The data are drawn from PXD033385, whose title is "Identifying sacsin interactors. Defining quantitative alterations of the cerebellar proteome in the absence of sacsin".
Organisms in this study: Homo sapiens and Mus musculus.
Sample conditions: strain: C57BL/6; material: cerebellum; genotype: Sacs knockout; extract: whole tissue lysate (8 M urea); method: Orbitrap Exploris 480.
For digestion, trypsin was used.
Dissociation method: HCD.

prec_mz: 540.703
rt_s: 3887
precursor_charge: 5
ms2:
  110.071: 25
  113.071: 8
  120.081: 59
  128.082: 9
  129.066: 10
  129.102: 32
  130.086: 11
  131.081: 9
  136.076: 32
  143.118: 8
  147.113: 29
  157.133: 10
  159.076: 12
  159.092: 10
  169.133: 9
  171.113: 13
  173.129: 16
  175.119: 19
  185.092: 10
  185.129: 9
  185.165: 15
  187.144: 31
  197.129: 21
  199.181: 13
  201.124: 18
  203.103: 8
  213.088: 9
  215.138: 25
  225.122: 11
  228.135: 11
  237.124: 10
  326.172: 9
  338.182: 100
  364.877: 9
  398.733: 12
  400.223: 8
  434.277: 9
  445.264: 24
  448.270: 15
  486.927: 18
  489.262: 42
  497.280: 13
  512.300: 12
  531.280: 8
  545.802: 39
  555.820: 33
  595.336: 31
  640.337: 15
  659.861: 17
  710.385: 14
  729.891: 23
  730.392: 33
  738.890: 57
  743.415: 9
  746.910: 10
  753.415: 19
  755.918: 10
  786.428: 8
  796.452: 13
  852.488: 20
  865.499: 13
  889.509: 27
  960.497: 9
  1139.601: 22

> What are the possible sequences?
RDKPVTVVQSIGTEVIGTLRPDYR
Est. probability: 99%
Next best: none

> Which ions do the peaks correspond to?
y1	175.119
y2	338.182
y8(2+)	489.262
y9(2+)	545.802
y10(2+)	595.336
y11(2+)	659.861
y12(2+)	710.385
y13(2+)	738.890
b3	400.223
b4	497.280
b7	796.452
b7(2+)	398.733
b8(2+)	448.270
b9(2+)	512.300
b10(2+)	555.820
b14(2+)	755.918
y8-NH3	960.497
y13-H2O(2+)	729.891
y13-NH3(2+)	730.392
y14-H2O(2+)	786.428
b14-H2O(2+)	746.910
int(GT-CO)	131.081
int(IG-CO)	143.118
int(GT)	159.076
int(PV-CO)	169.133
int(IG)	171.113
int(VT-CO)	173.129
int(PD-CO)	185.092
int(TL-CO)	187.144
int(PV)	197.129
int(VT)	201.124
int(PD)	213.088
int(TL)	215.138
int(VQ)	228.135
immonium Y	136.076